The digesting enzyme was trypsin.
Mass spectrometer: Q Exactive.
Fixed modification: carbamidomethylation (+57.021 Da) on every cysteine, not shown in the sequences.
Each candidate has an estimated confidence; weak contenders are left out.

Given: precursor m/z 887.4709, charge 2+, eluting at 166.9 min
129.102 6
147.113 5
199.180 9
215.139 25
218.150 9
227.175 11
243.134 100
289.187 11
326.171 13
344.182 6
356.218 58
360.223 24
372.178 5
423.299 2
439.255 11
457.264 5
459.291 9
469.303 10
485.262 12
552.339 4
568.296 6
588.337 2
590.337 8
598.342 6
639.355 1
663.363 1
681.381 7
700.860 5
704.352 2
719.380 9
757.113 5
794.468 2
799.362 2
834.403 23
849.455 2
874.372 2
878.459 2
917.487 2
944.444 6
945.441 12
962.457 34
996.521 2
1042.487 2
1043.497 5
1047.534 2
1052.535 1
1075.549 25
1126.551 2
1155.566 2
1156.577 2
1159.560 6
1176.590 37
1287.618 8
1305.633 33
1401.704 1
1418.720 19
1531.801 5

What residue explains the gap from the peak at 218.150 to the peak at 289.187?
The two peaks differ by 71.037; this matches alanine (A), residue mass 71.037.

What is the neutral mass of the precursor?
In daltons, 1772.927, from (m/z − 1.00728) × 2.

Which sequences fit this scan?
LEILETLQDEMVAAAK [99%]

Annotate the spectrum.
243.134 b2 | 356.218 b3 | 1176.590 y11 | 962.457 y9 | 1305.633 y12 | 1075.549 y10 | 215.139 a2 | 360.223 y4 | 834.403 y8 | 1418.720 y13 | 326.171 int LET-H2O | 945.441 y9-NH3 | 485.262 int EILE | 227.175 int IL | 289.187 y3 | 469.303 b4 | 719.380 y7 | 218.150 y2 | 199.180 int IL-CO | 459.291 y5 | 1287.618 y12-H2O | 590.337 y6 | 681.381 b6-H2O | 344.182 int LET | 1159.560 y11-NH3 | 129.102 y1-H2O | 944.444 y9-H2O | 598.342 b5 | 457.264 int ILET | 1531.801 y14 | 147.113 y1 | 700.860 y13-H2O²⁺ | 794.468 b7-H2O | 878.459 prec-H2O²⁺ | 1401.704 y13-NH3

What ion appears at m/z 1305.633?
That's y12 at m/z 1305.633, in other words the last 12 residues (ETLQDEMVAAAK), charge 1+.

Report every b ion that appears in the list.
b2, b3, b4 and b5.

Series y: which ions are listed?
y1, y2, y3, y4, y5, y6, y7, y8, y9, y10, y11, y12, y13 and y14.